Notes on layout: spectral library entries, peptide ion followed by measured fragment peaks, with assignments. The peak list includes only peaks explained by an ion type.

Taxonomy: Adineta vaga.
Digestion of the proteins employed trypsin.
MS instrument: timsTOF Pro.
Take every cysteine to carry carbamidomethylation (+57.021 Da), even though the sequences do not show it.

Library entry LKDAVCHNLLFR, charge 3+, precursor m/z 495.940
pico m/z 322.190, int. 8 (y2+)
pico m/z 391.715, int. 7 (y6-NH3++)
pico m/z 400.234, int. 27 (y6++)
pico m/z 414.238, int. 12 (KDAV internal)
pico m/z 435.270, int. 34 (y3+)
pico m/z 471.740, int. 11 (y7-NH3++)
pico m/z 480.248, int. 44 (y7++)
pico m/z 529.781, int. 12 (y8++)
pico m/z 548.357, int. 36 (y4+)
pico m/z 565.304, int. 17 (y9++)
pico m/z 622.813, int. 79 (y10++)
pico m/z 662.400, int. 100 (y5+)
pico m/z 677.859, int. 10 (y11-H2O++)
pico m/z 686.863, int. 59 (y11++)
pico m/z 782.438, int. 8 (y6-NH3+)
pico m/z 799.457, int. 62 (y6+)
pico m/z 959.487, int. 61 (y7+)
pico m/z 1058.565, int. 22 (y8+)
pico m/z 1129.602, int. 7 (y9+)
pico m/z 1244.625, int. 13 (y10+)
How sure: 0.99

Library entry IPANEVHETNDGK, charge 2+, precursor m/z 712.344
pico m/z 283.140, int. 3 (PAN internal)
pico m/z 319.164, int. 2 (y3+)
pico m/z 396.228, int. 1 (b4+)
pico m/z 412.185, int. 9 (PANE internal)
pico m/z 433.207, int. 3 (y4+)
pico m/z 505.732, int. 2 (y9-H2O++)
pico m/z 508.248, int. 2 (b5-NH3+)
pico m/z 511.250, int. 7 (PANEV internal)
pico m/z 516.242, int. 3 (y5-H2O+)
pico m/z 525.267, int. 8 (b5+)
pico m/z 534.253, int. 14 (y5+)
pico m/z 571.757, int. 2 (y10++)
pico m/z 596.345, int. 3 (a6+)
pico m/z 598.280, int. 1 (y11-H2O++)
pico m/z 607.278, int. 11 (y11++)
pico m/z 610.781, int. 4 (b11++)
pico m/z 624.341, int. 7 (b6+)
pico m/z 645.285, int. 2 (y6-H2O+)
pico m/z 646.799, int. 9 (y12-H2O++)
pico m/z 647.295, int. 14 (y12-NH3++)
pico m/z 655.803, int. 100 (y12++)
pico m/z 663.294, int. 15 (y6+)
pico m/z 703.341, int. 8 (precursor-H2O++)
pico m/z 703.835, int. 16 (precursor-NH3++)
pico m/z 733.395, int. 2 (a7+)
pico m/z 761.397, int. 4 (b7+)
pico m/z 782.343, int. 5 (y7-H2O+)
pico m/z 783.330, int. 2 (y7-NH3+)
pico m/z 800.354, int. 30 (y7+)
pico m/z 890.434, int. 3 (b8+)
pico m/z 899.419, int. 12 (y8+)
pico m/z 991.482, int. 1 (b9+)
pico m/z 992.487, int. 2 (b9+ isotope)
pico m/z 1028.455, int. 8 (y9+)
pico m/z 1105.532, int. 2 (b10+)
pico m/z 1142.510, int. 6 (y10+)
pico m/z 1195.531, int. 1 (y11-H2O+)
pico m/z 1196.532, int. 2 (y11-NH3+)
pico m/z 1213.539, int. 8 (y11+)
pico m/z 1220.549, int. 5 (b11+)
pico m/z 1277.563, int. 1 (b12+)
pico m/z 1310.601, int. 2 (y12+)
How sure: 0.99

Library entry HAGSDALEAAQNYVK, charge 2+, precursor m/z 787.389
pico m/z 377.182, int. 34 (NYV internal)
pico m/z 409.242, int. 45 (y3+)
pico m/z 462.219, int. 47 (b10++)
pico m/z 468.188, int. 71 (b5+)
pico m/z 506.255, int. 47 (y4-NH3+)
pico m/z 523.288, int. 42 (y4+)
pico m/z 574.754, int. 33 (b12-NH3++)
pico m/z 583.258, int. 34 (b12++)
pico m/z 651.356, int. 46 (y5+)
pico m/z 652.312, int. 47 (b7+)
pico m/z 714.322, int. 44 (b14++)
pico m/z 722.391, int. 38 (y6+)
pico m/z 778.378, int. 87 (precursor-H2O++)
pico m/z 778.866, int. 66 (precursor-NH3++)
pico m/z 781.344, int. 100 (b8+)
pico m/z 793.424, int. 97 (y7+)
pico m/z 852.381, int. 35 (b9+)
pico m/z 923.423, int. 91 (b10+)
How sure: 0.99

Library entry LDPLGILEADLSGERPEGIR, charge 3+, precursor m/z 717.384
pico m/z 229.119, int. 3 (b2+)
pico m/z 326.172, int. 9 (b3+)
pico m/z 381.248, int. 5 (PLGI internal)
pico m/z 496.280, int. 6 (b5+)
pico m/z 500.761, int. 5 (y9++)
pico m/z 557.306, int. 13 (y10++)
pico m/z 609.358, int. 6 (b6+)
pico m/z 614.820, int. 5 (y11++)
pico m/z 641.351, int. 100 (y18+++)
pico m/z 650.342, int. 9 (y12++)
pico m/z 679.691, int. 3 (y19+++)
pico m/z 705.859, int. 3 (y13-H2O++)
pico m/z 714.862, int. 23 (y13++)
pico m/z 727.425, int. 4 (y6+)
pico m/z 771.402, int. 65 (y14++)
pico m/z 819.429, int. 3 (y15-NH3++)
pico m/z 827.951, int. 4 (y15++)
pico m/z 847.952, int. 6 (y16-NH3++)
pico m/z 856.455, int. 82 (y7+)
pico m/z 896.461, int. 3 (y8-NH3+)
pico m/z 913.000, int. 19 (y17++)
pico m/z 961.522, int. 11 (y18++)
pico m/z 1019.032, int. 3 (y19++)
pico m/z 1019.539, int. 8 (b10-H2O+)
How sure: 0.99